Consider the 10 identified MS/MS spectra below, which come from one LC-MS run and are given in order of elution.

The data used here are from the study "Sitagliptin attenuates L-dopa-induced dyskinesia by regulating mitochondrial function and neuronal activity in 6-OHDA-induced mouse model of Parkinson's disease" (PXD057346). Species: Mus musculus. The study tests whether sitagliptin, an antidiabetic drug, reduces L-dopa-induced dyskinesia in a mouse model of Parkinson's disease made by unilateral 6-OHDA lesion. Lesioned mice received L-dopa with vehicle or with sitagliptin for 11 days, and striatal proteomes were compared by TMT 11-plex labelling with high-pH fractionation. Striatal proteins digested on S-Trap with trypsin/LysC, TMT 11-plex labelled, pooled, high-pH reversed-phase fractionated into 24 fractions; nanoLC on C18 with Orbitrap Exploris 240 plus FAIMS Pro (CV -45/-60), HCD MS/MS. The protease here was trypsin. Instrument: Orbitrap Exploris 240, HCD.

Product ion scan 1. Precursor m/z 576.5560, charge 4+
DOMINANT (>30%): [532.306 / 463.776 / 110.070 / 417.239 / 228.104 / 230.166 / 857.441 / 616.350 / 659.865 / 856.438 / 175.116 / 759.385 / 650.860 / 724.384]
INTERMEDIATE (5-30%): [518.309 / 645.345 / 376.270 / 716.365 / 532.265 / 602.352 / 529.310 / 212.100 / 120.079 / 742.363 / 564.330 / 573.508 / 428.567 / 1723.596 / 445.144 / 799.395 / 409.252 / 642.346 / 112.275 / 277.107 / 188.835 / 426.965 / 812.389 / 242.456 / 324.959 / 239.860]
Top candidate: [+229.1629]-VAEQLRHPASEPNLDLER (0.99)
Intensity explained: 62% | Observed mass: 2302.195 Da | Residues the ladder does not order: V1-E3, Q4-R6, P8-A9, L16-E17
Peaks accounted for:
175.116: y(1)
417.239: y(3)
532.265: y(4)
645.345: y(5)
759.385: y(6)
856.438: y(7)
529.310: b(3)
463.776: b(6)++
532.306: b(7)++
616.350: b(9)++
659.865: b(10)++
724.384: b(11)++
742.363: y(6)-NH3
650.860: b(10)-H2O++
212.100: internal PN
110.070: imm. H
230.166: whole tag

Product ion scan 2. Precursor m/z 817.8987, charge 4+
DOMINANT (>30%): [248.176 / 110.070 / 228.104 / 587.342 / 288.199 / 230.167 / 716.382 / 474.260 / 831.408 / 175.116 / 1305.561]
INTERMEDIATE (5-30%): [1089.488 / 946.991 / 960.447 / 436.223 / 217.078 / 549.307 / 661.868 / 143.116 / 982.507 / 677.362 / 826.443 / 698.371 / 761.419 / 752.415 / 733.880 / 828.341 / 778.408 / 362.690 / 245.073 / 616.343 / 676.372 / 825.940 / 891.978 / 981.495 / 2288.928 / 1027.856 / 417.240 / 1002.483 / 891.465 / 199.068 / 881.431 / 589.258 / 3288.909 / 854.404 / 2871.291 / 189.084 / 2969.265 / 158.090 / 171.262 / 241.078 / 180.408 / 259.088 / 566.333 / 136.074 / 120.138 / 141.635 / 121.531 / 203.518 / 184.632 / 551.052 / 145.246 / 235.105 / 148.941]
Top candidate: [+229.1629]-AVQHLQTISNLSENQASEEEDELGELR (0.99)
Intensity explained: 53% | Observed mass: 3267.566 Da | Residues the ladder does not order: A1-S12, N14-Q15, S17-E18
Peaks accounted for:
175.116: y(1)
288.199: y(2)
417.240: y(3)
474.260: y(4)
587.342: y(5)
716.382: y(6)
831.408: y(7)
960.447: y(8)
1089.488: y(9)
1305.561: y(11)
761.419: b(12)++
825.940: b(13)++
946.991: b(15)++
982.507: b(16)++
158.090: y(1)-NH3
698.371: y(6)-H2O
752.415: b(12)-H2O++
189.084: internal SE-CO
199.068: internal SE-H2O
217.078: internal SE
241.078: internal EE-H2O
245.073: internal ED
259.088: internal EE
110.070: imm. H
230.167: whole tag
826.443: b(13)++ isotope

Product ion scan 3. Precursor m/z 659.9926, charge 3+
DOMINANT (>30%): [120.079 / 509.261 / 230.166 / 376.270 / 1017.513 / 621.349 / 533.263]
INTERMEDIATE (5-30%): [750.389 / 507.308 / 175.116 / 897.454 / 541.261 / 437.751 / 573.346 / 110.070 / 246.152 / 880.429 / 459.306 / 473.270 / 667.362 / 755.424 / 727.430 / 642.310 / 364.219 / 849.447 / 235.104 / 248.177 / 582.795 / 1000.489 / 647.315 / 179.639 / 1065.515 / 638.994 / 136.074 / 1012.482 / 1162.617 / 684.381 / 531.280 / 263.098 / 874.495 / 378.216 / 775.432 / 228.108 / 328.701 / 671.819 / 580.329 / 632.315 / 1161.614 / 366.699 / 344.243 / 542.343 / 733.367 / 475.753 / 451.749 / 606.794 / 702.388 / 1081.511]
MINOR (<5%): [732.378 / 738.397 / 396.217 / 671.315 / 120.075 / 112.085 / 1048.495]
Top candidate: [+229.1629]-RM[+15.9949]AGSAFDFENMK[+229.1629] (0.99)
Intensity explained: 47% | Observed mass: 1976.956 Da | Residues the ladder does not order: R1-F7
Peaks accounted for:
376.270: y(1)
507.308: y(2)
621.349: y(3)
750.389: y(4)
897.454: y(5)
1012.482: y(6)
1081.511: b(8)
541.261: b(8)++
732.378: y(4)-H2O
733.367: y(4)-NH3
880.429: y(5)-NH3
606.794: y(8)-H2O++
755.424: b(6)-CH4SO
1017.513: b(8)-CH4SO
112.085: imm. R-NH3
120.079: imm. F
230.166: whole tag

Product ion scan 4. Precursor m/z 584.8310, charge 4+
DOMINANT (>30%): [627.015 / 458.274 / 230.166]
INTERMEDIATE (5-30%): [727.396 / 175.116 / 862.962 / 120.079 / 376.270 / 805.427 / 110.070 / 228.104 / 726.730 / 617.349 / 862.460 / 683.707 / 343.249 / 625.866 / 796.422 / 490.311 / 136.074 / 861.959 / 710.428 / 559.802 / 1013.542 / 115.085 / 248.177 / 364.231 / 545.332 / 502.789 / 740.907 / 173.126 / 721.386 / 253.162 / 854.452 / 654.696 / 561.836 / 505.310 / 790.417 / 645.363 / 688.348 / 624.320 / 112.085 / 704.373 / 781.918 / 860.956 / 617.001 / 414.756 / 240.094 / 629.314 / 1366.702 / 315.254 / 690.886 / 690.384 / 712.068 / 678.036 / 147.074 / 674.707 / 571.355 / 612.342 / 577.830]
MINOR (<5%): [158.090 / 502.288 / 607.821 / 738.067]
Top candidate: [+229.1629]-IDLRETEQGYK[+229.1629]GLSIR (0.99)
Intensity explained: 55% | Observed mass: 2335.295 Da | Residues the ladder does not order: G9-K11
Peaks accounted for:
175.116: y(1)
545.332: y(5)
561.836: y(8)++
625.866: y(9)++
690.384: y(10)++
740.907: y(11)++
805.427: y(12)++
627.015: y(14)+++
343.249: b(1)
458.274: b(2)
571.355: b(3)
364.231: b(4)++
607.821: b(8)++
617.001: b(12)+++
654.696: b(13)+++
683.707: b(14)+++
158.090: y(1)-NH3
617.349: y(9)-NH3++
796.422: y(12)-H2O++
710.428: b(4)-NH3
315.254: a(1)
112.085: imm. R-NH3
136.074: imm. Y
230.166: whole tag
690.886: y(10)++ isotope

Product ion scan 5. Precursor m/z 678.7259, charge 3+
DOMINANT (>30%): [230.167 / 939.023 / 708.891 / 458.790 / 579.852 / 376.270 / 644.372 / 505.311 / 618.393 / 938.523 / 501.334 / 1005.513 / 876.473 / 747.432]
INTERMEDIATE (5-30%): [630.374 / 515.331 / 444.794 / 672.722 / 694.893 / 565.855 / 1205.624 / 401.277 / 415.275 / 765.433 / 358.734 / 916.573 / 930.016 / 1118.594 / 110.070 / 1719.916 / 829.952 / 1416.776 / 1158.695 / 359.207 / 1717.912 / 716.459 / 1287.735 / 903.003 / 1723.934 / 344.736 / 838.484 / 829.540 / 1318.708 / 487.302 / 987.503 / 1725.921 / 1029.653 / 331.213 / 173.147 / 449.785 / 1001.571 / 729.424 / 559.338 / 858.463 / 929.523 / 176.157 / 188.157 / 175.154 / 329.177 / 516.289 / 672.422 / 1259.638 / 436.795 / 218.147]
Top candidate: [+229.1629]-EK[+229.1629]LSIEEELEK[+229.1629] (0.99)
Intensity explained: 67% | Observed mass: 2033.156 Da | Residues the ladder does not order: none
Peaks accounted for:
376.270: y(1)
505.311: y(2)
618.393: y(3)
747.432: y(4)
876.473: y(5)
1005.513: y(6)
1118.594: y(7)
1205.624: y(8)
1318.708: y(9)
838.484: y(10)++
359.207: b(1)
716.459: b(2)
358.734: b(2)++
829.540: b(3)
415.275: b(3)++
916.573: b(4)
458.790: b(4)++
1029.653: b(5)
515.331: b(5)++
1158.695: b(6)
579.852: b(6)++
1287.735: b(7)
644.372: b(7)++
1416.776: b(8)
708.891: b(8)++
765.433: b(9)++
829.952: b(10)++
487.302: y(2)-H2O
729.424: y(4)-H2O
858.463: y(5)-H2O
987.503: y(6)-H2O
449.785: b(4)-H2O++
331.213: a(1)
672.722: prec-H2O+++
230.167: whole tag

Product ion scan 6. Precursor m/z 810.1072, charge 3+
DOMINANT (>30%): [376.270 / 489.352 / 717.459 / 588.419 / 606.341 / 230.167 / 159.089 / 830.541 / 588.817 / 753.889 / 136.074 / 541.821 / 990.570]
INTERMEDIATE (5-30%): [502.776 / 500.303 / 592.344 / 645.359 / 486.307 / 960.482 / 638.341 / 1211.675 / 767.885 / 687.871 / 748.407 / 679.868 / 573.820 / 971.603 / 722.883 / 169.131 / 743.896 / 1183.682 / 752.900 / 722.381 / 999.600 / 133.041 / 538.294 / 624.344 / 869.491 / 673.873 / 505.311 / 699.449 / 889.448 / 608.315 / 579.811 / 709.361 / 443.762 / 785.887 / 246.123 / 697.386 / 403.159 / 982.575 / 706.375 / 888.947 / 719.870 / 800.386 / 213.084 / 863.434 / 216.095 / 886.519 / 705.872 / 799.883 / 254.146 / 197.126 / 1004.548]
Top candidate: [+229.1629]-LRQTTGLM[+15.9949]EYC[+57.0215]LEVIK[+229.1629] (0.99)
Intensity explained: 49% | Observed mass: 2427.300 Da | Residues the ladder does not order: L1-G6
Peaks accounted for:
376.270: y(1)
489.352: y(2)
588.419: y(3)
717.459: y(4)
830.541: y(5)
990.570: y(6)
886.519: b(6)
443.762: b(6)++
999.600: b(7)
500.303: b(7)++
573.820: b(8)++
638.341: b(9)++
719.870: b(10)++
799.883: b(11)++
699.449: y(4)-H2O
869.491: b(6)-NH3
982.575: b(7)-NH3
1211.675: b(9)-CH4SO
971.603: a(7)
403.159: internal C[+57.0215]LE
133.041: imm. C(cam)
136.074: imm. Y
230.167: whole tag
800.386: b(11)++ isotope

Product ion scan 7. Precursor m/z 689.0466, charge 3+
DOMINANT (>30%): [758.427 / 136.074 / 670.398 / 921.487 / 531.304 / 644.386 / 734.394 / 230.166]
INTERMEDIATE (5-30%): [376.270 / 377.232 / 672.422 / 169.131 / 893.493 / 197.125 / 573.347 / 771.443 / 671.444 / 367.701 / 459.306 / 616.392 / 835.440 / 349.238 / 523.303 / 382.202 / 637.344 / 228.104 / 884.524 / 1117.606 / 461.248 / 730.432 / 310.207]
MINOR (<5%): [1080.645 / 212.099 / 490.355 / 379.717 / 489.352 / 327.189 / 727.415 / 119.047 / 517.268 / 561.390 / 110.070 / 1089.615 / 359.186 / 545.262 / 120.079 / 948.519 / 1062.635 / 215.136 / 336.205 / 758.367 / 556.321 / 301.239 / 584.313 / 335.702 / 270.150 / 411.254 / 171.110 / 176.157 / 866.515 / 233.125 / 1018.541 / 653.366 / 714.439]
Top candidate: [+229.1629]-FPGINYPVLTPNM[+15.9949]K[+229.1629] (0.99)
Intensity explained: 85% | Observed mass: 2064.118 Da | Residues the ladder does not order: P2-G3
Peaks accounted for:
376.270: y(1)
523.303: y(2)
637.344: y(3)
734.394: y(4)
367.701: y(4)++
835.440: y(5)
948.519: y(6)
377.232: b(1)
531.304: b(3)
644.386: b(4)
758.427: b(5)
921.487: b(6)
1018.541: b(7)
1117.606: b(8)
459.306: y(2)-CH4SO
573.347: y(3)-CH4SO
670.398: y(4)-CH4SO
335.702: y(4)-CH4SO++
359.186: y(4)-NH3++
771.443: y(5)-CH4SO
884.524: y(6)-CH4SO
1080.645: y(8)-CH4SO
349.238: a(1)
616.392: a(4)
730.432: a(5)
893.493: a(6)
1089.615: a(8)
169.131: internal PV-CO
171.110: internal GI
197.125: internal PV
212.099: internal PN
215.136: internal LT
310.207: internal PVL
382.202: internal PGIN
411.254: internal PVLT
545.262: internal PGINY
120.079: imm. F
136.074: imm. Y
230.166: whole tag

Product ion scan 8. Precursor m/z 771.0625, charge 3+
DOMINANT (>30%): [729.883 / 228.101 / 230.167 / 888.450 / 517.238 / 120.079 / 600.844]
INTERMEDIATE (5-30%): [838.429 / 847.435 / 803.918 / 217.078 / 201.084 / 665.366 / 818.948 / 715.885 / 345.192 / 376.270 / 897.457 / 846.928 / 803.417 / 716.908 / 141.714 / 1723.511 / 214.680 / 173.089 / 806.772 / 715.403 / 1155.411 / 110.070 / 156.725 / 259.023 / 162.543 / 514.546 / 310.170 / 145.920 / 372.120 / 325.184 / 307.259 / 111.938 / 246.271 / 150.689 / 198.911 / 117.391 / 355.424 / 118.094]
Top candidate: [+229.1629]-DGDGK[+229.1629]IGVEEFSTLVAES (0.90)
Intensity explained: 45% | Observed mass: 2310.166 Da | Residues the ladder does not order: G2-D3, G4-V8, L14-S18
Peaks accounted for:
345.192: b(1)
517.238: b(3)
600.844: b(8)++
665.366: b(9)++
729.883: b(10)++
803.417: b(11)++
846.928: b(12)++
897.457: b(13)++
217.078: y(2)-H2O
888.450: b(13)-H2O++
120.079: imm. F
230.167: whole tag
803.918: b(11)++ isotope
847.435: b(12)++ isotope

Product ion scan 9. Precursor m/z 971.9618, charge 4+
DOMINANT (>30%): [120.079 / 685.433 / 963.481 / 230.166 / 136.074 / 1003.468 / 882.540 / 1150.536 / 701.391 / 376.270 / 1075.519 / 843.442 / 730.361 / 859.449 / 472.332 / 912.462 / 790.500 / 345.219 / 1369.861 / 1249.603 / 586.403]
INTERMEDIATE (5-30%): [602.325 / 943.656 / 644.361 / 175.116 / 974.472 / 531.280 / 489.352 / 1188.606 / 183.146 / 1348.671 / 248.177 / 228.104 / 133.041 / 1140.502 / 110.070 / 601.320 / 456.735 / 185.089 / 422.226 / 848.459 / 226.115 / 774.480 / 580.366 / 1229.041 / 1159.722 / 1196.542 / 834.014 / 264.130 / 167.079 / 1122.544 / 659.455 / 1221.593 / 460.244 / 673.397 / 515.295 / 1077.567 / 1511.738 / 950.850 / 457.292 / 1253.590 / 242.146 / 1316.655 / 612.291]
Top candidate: [+229.1629]-GVESVFDIM[+15.9949]EM[+15.9949]EDEERNALLQLTDSQIADVAR (0.90)
Intensity explained: 36% | Observed mass: 3883.818 Da | Residues the ladder does not order: G1-E3, I8-L20, S25-Q26, V30-A31
Peaks accounted for:
175.116: y(1)
345.219: y(3)
460.244: y(4)
531.280: y(5)
644.361: y(6)
859.449: y(8)
974.472: y(9)
1075.519: y(10)
1188.606: y(11)
1316.655: y(12)
515.295: b(3)
602.325: b(4)
701.391: b(5)
848.459: b(6)
963.481: b(7)
673.397: a(5)
120.079: imm. F
230.166: whole tag
Apparently also in the isolation window: [+229.1629]-WGQELC[+57.0215]FVVYPQGSLEEEENGPMGQPSPLPITDK[+229.1629]PLK[+229.1629]/5 at m/z 972.29, with y(1) 376.270, y(2) 489.352, y(3) 586.403, b(3) 601.320, b(4) 730.361, b(5) 843.442, y(4) 943.656, b(6) 1003.468, b(7) 1150.536, y(6) 1159.722, b(8) 1249.603, b(9) 1348.671, y(8) 1369.861, b(10) 1511.738

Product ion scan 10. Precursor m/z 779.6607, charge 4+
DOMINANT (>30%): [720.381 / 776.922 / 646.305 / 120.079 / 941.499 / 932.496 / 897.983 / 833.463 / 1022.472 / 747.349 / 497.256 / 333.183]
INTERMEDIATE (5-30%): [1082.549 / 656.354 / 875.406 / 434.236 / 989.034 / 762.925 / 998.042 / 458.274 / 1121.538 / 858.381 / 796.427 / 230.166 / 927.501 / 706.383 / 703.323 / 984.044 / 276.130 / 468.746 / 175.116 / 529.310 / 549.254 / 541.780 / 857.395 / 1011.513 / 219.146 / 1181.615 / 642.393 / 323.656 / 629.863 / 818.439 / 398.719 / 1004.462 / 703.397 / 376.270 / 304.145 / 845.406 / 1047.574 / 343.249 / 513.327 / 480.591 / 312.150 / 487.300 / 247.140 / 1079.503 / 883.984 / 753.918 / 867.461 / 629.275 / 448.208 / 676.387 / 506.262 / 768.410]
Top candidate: [+229.1629]-LDALQQREQQLLESLVFQTPTDASR (0.99)
Intensity explained: 75% | Observed mass: 3114.614 Da | Residues the ladder does not order: Q5-Q9, A23-S24
Peaks accounted for:
175.116: y(1)
333.183: y(3)
448.208: y(4)
549.254: y(5)
646.305: y(6)
323.656: y(6)++
747.349: y(7)
875.406: y(8)
1022.472: y(9)
1121.538: y(10)
343.249: b(1)
458.274: b(2)
529.310: b(3)
642.393: b(4)
656.354: b(9)++
720.381: b(10)++
776.922: b(11)++
833.463: b(12)++
897.983: b(13)++
941.499: b(14)++
998.042: b(15)++
1047.574: b(16)++
629.275: y(6)-NH3
857.395: y(8)-H2O
858.381: y(8)-NH3
1004.462: y(9)-H2O
768.410: b(11)-NH3++
932.496: b(14)-H2O++
989.034: b(15)-H2O++
219.146: internal VF-CO
247.140: internal VF
276.130: internal FQ
120.079: imm. F
230.166: whole tag